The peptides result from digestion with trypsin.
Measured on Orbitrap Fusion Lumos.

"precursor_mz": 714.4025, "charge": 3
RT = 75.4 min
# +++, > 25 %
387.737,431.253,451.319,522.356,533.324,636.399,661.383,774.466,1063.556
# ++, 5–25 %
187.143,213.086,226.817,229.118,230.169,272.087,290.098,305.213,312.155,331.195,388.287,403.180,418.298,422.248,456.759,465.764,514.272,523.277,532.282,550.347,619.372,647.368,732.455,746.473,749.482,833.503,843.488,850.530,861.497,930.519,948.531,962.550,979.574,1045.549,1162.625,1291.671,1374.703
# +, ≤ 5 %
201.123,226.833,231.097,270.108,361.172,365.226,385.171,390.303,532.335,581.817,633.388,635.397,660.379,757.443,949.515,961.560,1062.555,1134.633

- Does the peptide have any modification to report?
  Yes: a TMTpro tag on the N-terminus, deamidation on Q9 and a TMTpro tag on K14.

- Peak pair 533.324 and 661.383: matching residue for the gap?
  Between the peaks lies a gap of 128.059, matching glutamine (Q), for which the residue mass is 128.059.

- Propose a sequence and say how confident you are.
  (tmtpro)-IDQLSSDVQ(deam)TLNAK(tmtpro), 99%

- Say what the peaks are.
  201.123 -> int(LS), 213.086 -> int(Q(deam)T-H2O), 229.118 -> int(VQ(deam)), 231.097 -> int(Q(deam)T), 272.087 -> int(SSD-H2O), 290.098 -> int(SSD), 305.213 -> cleaved tag, 390.303 -> a(1), 403.180 -> int(LSSD), 418.298 -> b(1), 451.319 -> y(1), 522.356 -> y(2), 533.324 -> b(2), 619.372 -> y(3)-NH3, 633.388 -> a(3), 636.399 -> y(3), 661.383 -> b(3), 732.455 -> y(4)-NH3, 746.473 -> a(4), 749.482 -> y(4), 757.443 -> b(4)-NH3, 774.466 -> b(4), 833.503 -> y(5)-NH3, 843.488 -> b(5)-H2O, 850.530 -> y(5), 861.497 -> b(5), 930.519 -> b(6)-H2O, 948.531 -> b(6), 961.560 -> y(6)-H2O, 962.550 -> y(6)-NH3, 979.574 -> y(6), 1045.549 -> b(7)-H2O, 1063.556 -> b(7), 1134.633 -> a(8), 1162.625 -> b(8), 1291.671 -> b(9), 1374.703 -> b(10)-H2O

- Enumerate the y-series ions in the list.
  y1, y2, y3, y4, y5 and y6.

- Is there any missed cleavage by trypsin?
  No.

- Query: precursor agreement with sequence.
  The error is -0.7 ppm, given a calculated m/z of 714.4030.